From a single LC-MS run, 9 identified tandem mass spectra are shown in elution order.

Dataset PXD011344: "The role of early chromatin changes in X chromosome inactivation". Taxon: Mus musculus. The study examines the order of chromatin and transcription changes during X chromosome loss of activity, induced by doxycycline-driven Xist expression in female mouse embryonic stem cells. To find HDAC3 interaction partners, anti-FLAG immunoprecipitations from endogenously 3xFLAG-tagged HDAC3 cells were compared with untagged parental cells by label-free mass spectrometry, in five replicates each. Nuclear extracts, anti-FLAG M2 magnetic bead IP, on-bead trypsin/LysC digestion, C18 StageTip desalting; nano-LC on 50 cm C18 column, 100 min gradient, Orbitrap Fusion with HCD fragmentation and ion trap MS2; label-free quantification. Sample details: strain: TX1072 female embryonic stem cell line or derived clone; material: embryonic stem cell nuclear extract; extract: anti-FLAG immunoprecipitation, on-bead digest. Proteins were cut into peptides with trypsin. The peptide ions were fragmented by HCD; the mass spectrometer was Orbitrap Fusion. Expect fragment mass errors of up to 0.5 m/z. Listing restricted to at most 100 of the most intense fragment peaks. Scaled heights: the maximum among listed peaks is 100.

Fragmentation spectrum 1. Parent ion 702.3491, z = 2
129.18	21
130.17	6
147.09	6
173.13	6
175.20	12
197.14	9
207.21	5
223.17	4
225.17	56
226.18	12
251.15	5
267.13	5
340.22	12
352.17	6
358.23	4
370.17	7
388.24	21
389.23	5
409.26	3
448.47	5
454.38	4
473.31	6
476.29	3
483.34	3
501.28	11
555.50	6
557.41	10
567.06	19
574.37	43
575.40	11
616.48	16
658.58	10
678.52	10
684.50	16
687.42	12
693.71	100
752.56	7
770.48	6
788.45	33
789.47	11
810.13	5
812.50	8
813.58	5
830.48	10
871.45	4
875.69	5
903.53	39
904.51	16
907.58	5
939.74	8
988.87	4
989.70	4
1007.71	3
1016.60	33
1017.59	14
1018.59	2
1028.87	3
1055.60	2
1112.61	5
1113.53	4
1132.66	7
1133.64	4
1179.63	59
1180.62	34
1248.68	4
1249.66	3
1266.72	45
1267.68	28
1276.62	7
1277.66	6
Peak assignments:
| m/z | ion |
|---|---|
| 175.20 | y1 |
| 197.14 | a2 |
| 207.21 | b2-H2O |
| 225.17 | b2 |
| 370.17 | b3-H2O |
| 388.24 | b3 |
| 389.23 | b3 M+1 |
| 473.31 | a4 |
| 483.34 | b4-H2O |
| 501.28 | b4 |
| 557.41 | y5-NH3 |
| 574.37 | y5 |
| 575.40 | y5 M+1 |
| 616.48 | b5 |
| 687.42 | y6 |
| 693.71 | precursor-H2O(2+) |
| 770.48 | y7-H2O |
| 788.45 | y7 |
| 789.47 | y7 M+1 |
| 812.50 | b7-H2O |
| 813.58 | b7-H2O M+1 |
| 830.48 | b7 |
| 903.53 | y8 |
| 904.51 | y8 M+1 |
| 1016.60 | y9 |
| 1017.59 | y9 M+1 |
| 1055.60 | b9 |
| 1179.63 | y10 |
| 1180.62 | y10 M+1 |
| 1248.68 | y11-H2O |
| 1266.72 | y11 |
| 1267.68 | y11 M+1 |
Matches:
  HSYIDTIPQSSR | 0.99

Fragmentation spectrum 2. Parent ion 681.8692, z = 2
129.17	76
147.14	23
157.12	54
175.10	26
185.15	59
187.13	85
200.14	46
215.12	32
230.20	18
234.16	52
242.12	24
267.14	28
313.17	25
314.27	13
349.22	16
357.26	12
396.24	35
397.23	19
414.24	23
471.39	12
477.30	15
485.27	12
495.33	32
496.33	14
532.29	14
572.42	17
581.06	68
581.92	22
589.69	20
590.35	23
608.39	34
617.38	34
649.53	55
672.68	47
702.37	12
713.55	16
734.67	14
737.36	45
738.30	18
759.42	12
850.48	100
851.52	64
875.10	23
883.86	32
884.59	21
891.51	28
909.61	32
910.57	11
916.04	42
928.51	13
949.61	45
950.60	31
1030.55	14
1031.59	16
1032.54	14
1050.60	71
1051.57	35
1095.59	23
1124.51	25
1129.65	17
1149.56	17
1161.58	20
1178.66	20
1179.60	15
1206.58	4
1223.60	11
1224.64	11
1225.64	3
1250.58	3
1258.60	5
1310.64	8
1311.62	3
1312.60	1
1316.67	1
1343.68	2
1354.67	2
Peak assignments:
| m/z | ion |
|---|---|
| 129.17 | y1-H2O |
| 147.14 | y1 |
| 157.12 | a2 |
| 185.15 | b2 |
| 234.16 | y2 |
| 313.17 | b3 |
| 349.22 | y3 |
| 396.24 | b4-H2O |
| 414.24 | b4 |
| 477.30 | y4 |
| 485.27 | a5 |
| 495.33 | b5-H2O |
| 608.39 | y5 |
| 672.68 | precursor-H2O(2+) |
| 737.36 | y6 |
| 738.30 | y6 M+1 |
| 850.48 | y7 |
| 851.52 | y7 M+1 |
| 949.61 | y8 |
| 950.60 | y8 M+1 |
| 1050.60 | y9 |
| 1051.57 | y9 M+1 |
| 1129.65 | b10 |
| 1161.58 | y10-NH3 |
| 1178.66 | y10 |
| 1179.60 | y10 M+1 |
Matches:
  ALQTVIEMKDSK | 0.99

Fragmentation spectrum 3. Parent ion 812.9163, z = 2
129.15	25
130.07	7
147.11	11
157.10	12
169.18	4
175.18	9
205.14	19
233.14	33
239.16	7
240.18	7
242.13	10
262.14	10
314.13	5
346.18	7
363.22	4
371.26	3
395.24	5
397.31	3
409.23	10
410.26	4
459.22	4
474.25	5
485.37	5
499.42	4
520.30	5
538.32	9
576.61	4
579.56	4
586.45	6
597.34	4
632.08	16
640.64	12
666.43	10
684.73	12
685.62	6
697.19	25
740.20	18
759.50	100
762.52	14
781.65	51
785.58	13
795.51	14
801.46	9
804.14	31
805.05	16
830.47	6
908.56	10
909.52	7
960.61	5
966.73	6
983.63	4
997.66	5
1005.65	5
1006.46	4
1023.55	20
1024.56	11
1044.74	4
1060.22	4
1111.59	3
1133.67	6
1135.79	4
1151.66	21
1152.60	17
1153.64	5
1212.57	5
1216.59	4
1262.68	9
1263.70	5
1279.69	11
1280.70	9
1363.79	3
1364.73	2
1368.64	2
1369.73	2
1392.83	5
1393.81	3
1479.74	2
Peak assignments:
| m/z | ion |
|---|---|
| 129.15 | y1-H2O |
| 147.11 | y1 |
| 205.14 | a2 |
| 233.14 | b2 |
| 262.14 | y2 |
| 346.18 | b3 |
| 409.23 | y3 |
| 474.25 | b4 |
| 520.30 | y4-H2O |
| 538.32 | y4 |
| 640.64 | y10(2+) |
| 666.43 | y5 |
| 697.19 | y11(2+) |
| 740.20 | b12(2+) |
| 762.52 | y12(2+) |
| 795.51 | y6 |
| 804.14 | precursor-H2O(2+) |
| 830.47 | b7 |
| 908.56 | y7 |
| 909.52 | y7 M+1 |
| 1005.65 | y8-H2O |
| 1023.55 | y8 |
| 1024.56 | y8 M+1 |
| 1133.67 | y9-H2O |
| 1151.66 | y9 |
| 1152.60 | y9 M+1 |
| 1216.59 | b10 |
| 1262.68 | y10-NH3 |
| 1263.70 | y10-NH3 M+1 |
| 1279.69 | y10 |
| 1280.70 | y10 M+1 |
| 1363.79 | b11 |
| 1364.73 | b11 M+1 |
| 1392.83 | y11 |
| 1393.81 | y11 M+1 |
Matches:
  TMIQKDLEKEFDK | 0.99

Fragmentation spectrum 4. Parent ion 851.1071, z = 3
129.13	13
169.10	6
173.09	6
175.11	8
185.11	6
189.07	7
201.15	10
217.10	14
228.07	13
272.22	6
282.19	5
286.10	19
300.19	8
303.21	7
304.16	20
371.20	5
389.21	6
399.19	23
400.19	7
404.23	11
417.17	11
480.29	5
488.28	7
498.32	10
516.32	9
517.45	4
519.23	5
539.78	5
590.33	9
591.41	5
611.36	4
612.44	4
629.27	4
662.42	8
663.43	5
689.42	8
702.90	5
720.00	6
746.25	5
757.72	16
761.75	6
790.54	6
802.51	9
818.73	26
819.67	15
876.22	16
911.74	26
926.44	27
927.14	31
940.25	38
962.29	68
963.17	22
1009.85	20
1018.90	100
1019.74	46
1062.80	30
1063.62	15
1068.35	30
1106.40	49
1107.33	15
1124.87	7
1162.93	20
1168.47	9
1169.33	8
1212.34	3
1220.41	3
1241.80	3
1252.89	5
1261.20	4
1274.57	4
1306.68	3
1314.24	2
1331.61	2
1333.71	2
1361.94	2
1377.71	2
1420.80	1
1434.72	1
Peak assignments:
| m/z | ion |
|---|---|
| 175.11 | y1 |
| 189.07 | a2 |
| 217.10 | b2 |
| 286.10 | b3-H2O |
| 304.16 | b3 |
| 389.21 | a4 |
| 399.19 | b4-H2O |
| 400.19 | b4-H2O M+1 |
| 404.23 | y3 |
| 417.17 | b4 |
| 488.28 | a5 |
| 498.32 | b5-H2O |
| 516.32 | b5 |
| 519.23 | y4 |
| 590.33 | y5 |
| 611.36 | b6-H2O |
| 629.27 | b6 |
| 689.42 | y6 |
| 802.51 | y7 |
| 818.73 | y14(2+) |
| 876.22 | y15(2+) |
| 926.44 | y16(2+) |
| 962.29 | y17(2+) |
| 1009.85 | y18-H2O(2+) or y18-NH3(2+) |
| 1018.90 | y18(2+) |
| 1068.35 | y19(2+) |
| 1124.87 | y20(2+) |
| 1168.47 | y21(2+) |
| 1306.68 | y11 |
| 1420.80 | y12 |
Matches:
  SESLVLATDTNNNDFKLVADKTR | 0.99

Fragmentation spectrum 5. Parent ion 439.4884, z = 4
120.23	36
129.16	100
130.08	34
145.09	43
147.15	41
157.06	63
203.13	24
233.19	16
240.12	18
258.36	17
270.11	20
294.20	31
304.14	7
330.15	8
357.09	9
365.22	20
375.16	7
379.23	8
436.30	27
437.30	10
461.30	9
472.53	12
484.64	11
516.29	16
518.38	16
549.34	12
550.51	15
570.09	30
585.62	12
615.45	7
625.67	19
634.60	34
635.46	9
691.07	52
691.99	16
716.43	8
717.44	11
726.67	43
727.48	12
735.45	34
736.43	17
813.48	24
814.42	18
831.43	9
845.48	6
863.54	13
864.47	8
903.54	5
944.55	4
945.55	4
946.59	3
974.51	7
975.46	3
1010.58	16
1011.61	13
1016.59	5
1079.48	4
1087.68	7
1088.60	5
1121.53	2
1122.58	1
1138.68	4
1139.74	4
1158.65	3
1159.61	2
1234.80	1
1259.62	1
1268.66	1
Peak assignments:
| m/z | ion |
|---|---|
| 120.23 | imm(F) |
| 129.16 | y1-H2O |
| 147.15 | y1 |
| 203.13 | b2 |
| 294.20 | y2 |
| 304.14 | b3 |
| 357.09 | b4-H2O |
| 365.22 | y3 |
| 375.16 | b4 |
| 436.30 | y4 |
| 437.30 | y4 M+1 |
| 461.30 | y12(3+) |
| 484.64 | y13(3+) |
| 518.38 | y14(3+) |
| 549.34 | y5 |
| 570.09 | y10(2+) |
| 634.60 | y11(2+) |
| 691.07 | y12(2+) |
| 726.67 | y13(2+) |
| 735.45 | y7 |
| 736.43 | y7 M+1 |
| 845.48 | y8-H2O |
| 863.54 | y8 |
| 864.47 | y8 M+1 |
| 1010.58 | y9 |
| 1138.68 | y10 |
Matches:
  SDTALEKFKGEIAAFK | 0.99

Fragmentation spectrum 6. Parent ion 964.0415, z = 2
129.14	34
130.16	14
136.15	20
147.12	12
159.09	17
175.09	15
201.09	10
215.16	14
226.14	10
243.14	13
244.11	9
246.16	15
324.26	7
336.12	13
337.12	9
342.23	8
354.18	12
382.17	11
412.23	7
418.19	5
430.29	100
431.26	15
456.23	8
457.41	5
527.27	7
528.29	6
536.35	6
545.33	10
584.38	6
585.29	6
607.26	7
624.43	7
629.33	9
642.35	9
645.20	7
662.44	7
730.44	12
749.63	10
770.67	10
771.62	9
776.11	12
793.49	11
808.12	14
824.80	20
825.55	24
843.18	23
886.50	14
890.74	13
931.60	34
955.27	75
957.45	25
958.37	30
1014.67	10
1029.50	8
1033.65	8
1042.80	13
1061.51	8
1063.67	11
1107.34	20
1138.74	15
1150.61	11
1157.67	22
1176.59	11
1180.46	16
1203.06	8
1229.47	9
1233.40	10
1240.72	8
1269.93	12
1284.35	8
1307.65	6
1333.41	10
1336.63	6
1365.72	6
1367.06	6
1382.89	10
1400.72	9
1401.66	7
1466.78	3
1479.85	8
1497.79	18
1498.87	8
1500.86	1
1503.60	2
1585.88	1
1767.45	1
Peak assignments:
| m/z | ion |
|---|---|
| 129.14 | y1-H2O |
| 147.12 | y1 |
| 215.16 | a2 |
| 226.14 | b2-NH3 |
| 243.14 | b2 |
| 246.16 | y2 |
| 324.26 | b3-H2O |
| 342.23 | b3 |
| 382.17 | b4-NH3 |
| 412.23 | y4-H2O |
| 430.29 | y4 |
| 431.26 | y4 M+1 |
| 545.33 | y5 |
| 624.43 | b6-H2O |
| 642.35 | b6 |
| 749.63 | b14(2+) |
| 793.49 | y15(2+) |
| 843.18 | y16(2+) |
| 886.50 | y8 |
| 955.27 | precursor-H2O(2+) |
| 957.45 | y9 |
| 1157.67 | y11 |
| 1365.72 | b13-NH3 |
| 1400.72 | y13 |
| 1401.66 | y13 M+1 |
| 1479.85 | b14-H2O |
| 1497.79 | b14 |
| 1498.87 | b14 M+1 |
| 1585.88 | y15 |
Matches:
  EIVGKDKSLADILDPSVK | 0.99

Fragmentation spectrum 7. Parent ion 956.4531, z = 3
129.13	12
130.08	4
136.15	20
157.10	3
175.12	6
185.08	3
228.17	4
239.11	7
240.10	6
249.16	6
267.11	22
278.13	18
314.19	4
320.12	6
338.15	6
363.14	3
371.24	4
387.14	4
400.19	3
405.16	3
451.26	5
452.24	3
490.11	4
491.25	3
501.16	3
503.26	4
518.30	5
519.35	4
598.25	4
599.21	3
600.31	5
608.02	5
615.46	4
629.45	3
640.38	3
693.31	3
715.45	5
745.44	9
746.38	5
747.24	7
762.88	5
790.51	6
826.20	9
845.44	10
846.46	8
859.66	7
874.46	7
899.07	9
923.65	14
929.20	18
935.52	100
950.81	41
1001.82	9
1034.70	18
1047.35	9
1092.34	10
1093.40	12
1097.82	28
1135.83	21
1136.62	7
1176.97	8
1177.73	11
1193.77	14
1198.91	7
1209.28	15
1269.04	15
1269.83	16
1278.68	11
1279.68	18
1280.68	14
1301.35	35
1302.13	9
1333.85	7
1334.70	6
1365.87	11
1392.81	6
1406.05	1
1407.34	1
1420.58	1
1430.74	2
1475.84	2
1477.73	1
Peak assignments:
| m/z | ion |
|---|---|
| 136.15 | imm(Y) |
| 157.10 | y1-H2O |
| 175.12 | y1 |
| 239.11 | a2 |
| 249.16 | b2-H2O |
| 267.11 | b2 |
| 278.13 | y2 |
| 320.12 | b3-H2O |
| 338.15 | b3 |
| 451.26 | b4 |
| 598.25 | b5 |
| 745.44 | y13(2+) |
| 899.07 | y16(2+) |
| 950.81 | precursor-H2O(3+) |
| 1034.70 | y19(2+) |
| 1092.34 | y20(2+) |
| 1135.83 | y21(2+) |
| 1209.28 | y22(2+) |
| 1301.35 | y24(2+) |
| 1365.87 | y25(2+) |
Matches:
  HEALM(ox)SDLSAYGSSIQALREQAQSCR | 0.90

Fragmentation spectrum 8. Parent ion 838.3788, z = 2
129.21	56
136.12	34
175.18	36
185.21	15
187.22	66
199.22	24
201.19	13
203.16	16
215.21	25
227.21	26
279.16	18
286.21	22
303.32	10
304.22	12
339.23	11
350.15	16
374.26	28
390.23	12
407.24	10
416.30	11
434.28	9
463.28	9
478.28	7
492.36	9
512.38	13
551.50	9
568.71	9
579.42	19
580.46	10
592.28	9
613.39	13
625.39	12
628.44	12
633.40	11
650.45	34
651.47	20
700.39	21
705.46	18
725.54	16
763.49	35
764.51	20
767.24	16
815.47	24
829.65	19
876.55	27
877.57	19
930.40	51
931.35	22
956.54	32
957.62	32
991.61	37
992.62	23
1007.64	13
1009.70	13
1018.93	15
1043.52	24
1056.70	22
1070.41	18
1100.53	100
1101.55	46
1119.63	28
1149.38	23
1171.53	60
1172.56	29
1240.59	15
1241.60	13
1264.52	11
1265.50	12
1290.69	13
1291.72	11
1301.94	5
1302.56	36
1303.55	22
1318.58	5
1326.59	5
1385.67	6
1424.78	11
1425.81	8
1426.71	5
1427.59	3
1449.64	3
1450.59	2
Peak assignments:
| m/z | ion |
|---|---|
| 136.12 | imm(Y) |
| 175.18 | y1 |
| 199.22 | a2 |
| 227.21 | b2 |
| 374.26 | b3 |
| 416.30 | y4-H2O |
| 434.28 | y4 |
| 633.40 | b6 |
| 700.39 | y6 |
| 725.54 | y13(2+) |
| 815.47 | y7 |
| 829.65 | precursor-H2O(2+) |
| 930.40 | y8 |
| 931.35 | y8 M+1 |
| 1043.52 | y9 |
| 1100.53 | y10 |
| 1101.55 | y10 M+1 |
| 1171.53 | y11 |
| 1172.56 | y11 M+1 |
| 1302.56 | y12 |
| 1303.55 | y12 M+1 |
| 1326.59 | b12-NH3 |
| 1449.64 | y13 |
| 1450.59 | y13 M+1 |
Matches:
  LLM(ox)MAGIDDCYTSAR | 0.95

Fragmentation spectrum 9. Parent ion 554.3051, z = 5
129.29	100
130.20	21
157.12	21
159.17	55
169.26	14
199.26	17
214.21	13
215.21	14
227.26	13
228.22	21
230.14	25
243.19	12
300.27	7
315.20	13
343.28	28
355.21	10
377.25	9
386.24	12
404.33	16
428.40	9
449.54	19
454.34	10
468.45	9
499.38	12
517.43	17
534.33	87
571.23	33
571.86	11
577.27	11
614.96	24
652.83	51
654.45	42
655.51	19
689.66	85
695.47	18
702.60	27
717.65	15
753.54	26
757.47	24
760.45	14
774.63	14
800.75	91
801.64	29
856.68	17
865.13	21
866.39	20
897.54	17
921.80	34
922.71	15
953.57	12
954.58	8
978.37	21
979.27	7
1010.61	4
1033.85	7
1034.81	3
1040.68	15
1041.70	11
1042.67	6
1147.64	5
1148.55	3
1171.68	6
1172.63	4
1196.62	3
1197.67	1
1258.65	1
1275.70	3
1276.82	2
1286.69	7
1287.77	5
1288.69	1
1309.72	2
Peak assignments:
| m/z | ion |
|---|---|
| 129.29 | a2 or y1-H2O |
| 157.12 | b2 |
| 159.17 | imm(W) |
| 243.19 | a3 |
| 386.24 | b4 or y4-H2O |
| 404.33 | y4 |
| 449.54 | y8(2+) |
| 499.38 | b5 |
| 534.33 | y14(3+) |
| 577.27 | y15(3+) |
| 614.96 | y16(3+) |
| 652.83 | y17(3+) |
| 702.60 | y12(2+) |
| 757.47 | y19(3+) |
| 760.45 | y7 |
| 800.75 | y14(2+) |
| 865.13 | y15(2+) |
| 897.54 | y8 |
| 921.80 | y16(2+) |
| 978.37 | y17(2+) |
| 1010.61 | y9 |
| 1147.64 | y10 |
| 1148.55 | y10 M+1 |
| 1275.70 | y11 |
| 1276.82 | y11 M+1 |
Matches:
  GVNDLWQILEPVKQHIHLQDLSGK | 0.99